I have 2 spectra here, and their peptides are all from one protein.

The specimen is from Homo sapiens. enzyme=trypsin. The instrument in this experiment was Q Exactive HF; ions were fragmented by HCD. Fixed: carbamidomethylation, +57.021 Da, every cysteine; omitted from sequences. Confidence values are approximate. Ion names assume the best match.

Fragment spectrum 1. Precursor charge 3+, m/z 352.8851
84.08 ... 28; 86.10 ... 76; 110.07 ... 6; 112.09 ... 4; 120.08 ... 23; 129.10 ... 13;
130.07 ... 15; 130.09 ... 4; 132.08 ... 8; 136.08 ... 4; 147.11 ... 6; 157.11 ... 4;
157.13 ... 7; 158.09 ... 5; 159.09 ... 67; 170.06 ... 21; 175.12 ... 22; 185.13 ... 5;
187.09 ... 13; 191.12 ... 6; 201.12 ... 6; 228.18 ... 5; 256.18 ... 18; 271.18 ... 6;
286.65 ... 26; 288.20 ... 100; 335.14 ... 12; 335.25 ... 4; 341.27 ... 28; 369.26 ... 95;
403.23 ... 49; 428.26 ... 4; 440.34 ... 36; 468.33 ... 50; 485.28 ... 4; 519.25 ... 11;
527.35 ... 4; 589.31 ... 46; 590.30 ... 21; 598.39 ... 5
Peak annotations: immonium L/I = 86.10 | immonium R-17 = 112.09 | y1-18 = 157.11 | y1-17 = 158.09 | immonium W = 159.09 | y1 = 175.12 | a2 = 228.18 | b2 = 256.18 | y2-17 = 271.18 | y4-17^2 = 286.65 | y2 = 288.20 | a3 = 341.27 | b3 = 369.26 | y3 = 403.23 | a4 = 440.34 | b4 = 468.33 | y4 = 589.31
Putative peptide: RVLVWDLR, secure

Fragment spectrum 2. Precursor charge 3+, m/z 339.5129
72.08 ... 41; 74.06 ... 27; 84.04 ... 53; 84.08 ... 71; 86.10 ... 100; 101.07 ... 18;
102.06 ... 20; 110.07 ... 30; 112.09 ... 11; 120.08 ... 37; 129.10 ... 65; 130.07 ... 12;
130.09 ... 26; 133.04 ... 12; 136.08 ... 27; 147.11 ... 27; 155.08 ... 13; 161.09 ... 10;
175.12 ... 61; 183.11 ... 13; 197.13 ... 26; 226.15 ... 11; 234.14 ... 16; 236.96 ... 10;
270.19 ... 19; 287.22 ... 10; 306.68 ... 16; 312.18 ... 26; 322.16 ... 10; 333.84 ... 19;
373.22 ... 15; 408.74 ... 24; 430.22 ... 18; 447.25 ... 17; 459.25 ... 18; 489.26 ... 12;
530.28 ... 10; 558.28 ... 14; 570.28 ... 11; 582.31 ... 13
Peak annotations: immonium Q-17 = 84.04 | immonium L/I = 86.10 | immonium Q = 101.07 | immonium H = 110.07 | immonium R-17 = 112.09 | immonium F = 120.08 | immonium C(cam) = 133.04 | y1 = 175.12 | b2 = 270.19 | y2 = 312.18 | precursor-17^3 = 333.84 | b3 = 430.22 | y3 = 459.25 | b4 = 558.28 | y4-17 = 570.28
Putative peptide: RLCQFHR, secure

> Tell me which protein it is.
Mitotic checkpoint protein BUB3 (BUB3, O43684).

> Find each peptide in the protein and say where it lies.
RVLVWDLR (158-165), RLCQFHR (268-274).

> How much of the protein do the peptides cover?
Covered residues: 15/328 (5%).